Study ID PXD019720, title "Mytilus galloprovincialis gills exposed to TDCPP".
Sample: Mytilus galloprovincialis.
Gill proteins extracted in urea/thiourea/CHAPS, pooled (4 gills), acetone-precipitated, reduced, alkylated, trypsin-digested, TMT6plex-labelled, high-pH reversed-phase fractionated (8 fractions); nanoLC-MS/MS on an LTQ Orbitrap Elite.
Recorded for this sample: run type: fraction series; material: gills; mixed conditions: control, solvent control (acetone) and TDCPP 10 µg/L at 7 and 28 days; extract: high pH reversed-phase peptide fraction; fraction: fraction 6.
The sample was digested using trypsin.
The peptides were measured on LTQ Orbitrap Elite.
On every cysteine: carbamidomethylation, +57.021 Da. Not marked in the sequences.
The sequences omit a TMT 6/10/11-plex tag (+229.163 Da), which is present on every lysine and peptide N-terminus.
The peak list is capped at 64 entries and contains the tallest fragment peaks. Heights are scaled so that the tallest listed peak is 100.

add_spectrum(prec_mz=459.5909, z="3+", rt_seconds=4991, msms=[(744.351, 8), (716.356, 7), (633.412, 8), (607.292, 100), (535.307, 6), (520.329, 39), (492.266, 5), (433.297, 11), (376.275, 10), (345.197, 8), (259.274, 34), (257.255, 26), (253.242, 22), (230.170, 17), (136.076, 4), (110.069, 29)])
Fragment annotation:
y1	376.275
y2	433.297
y3	520.329
y4	633.412
b1	345.197
b2	492.266
b3	607.292
b4	744.351
a4	716.356
intact tag	230.170
Candidate: DFDHLSGK
ID confidence: 0.99
Modified residues: only the fixed ones
Bond coverage: 7 of 7
Protein: Leucine-rich repeat-containing protein 16 (MGAL_10B003826, A0A8B6BI20)
Residues the ladder does not order: none